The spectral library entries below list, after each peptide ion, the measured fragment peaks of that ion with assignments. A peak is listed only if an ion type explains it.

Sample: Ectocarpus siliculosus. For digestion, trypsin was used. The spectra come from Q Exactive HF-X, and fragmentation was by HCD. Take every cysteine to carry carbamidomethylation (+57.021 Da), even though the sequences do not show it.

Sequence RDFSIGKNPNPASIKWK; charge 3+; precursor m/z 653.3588
<pre>
147.1128 230 y(1)
159.0919 184 immonium W
212.1031 434 NP internal
333.1918 286 y(2)
415.2486 131 y(7)++
450.7391 208 b(8)-H2O++
451.2323 373 b(8)-NH3++
459.7426 376 b(8)++
461.2874 120 y(3)
497.3097 164 PASIK internal
520.7986 256 y(9)++
556.7801 125 b(10)-NH3++
565.2916 256 b(10)++
619.3184 262 b(5)
647.6849 254 prec-NH3+++
676.3424 346 b(6)
804.4374 453 b(7)
813.4445 133 b(15)++
829.4932 999 y(7)
918.4781 523 b(8)
1040.5870 345 y(9)
</pre>
Assignment confidence: very strong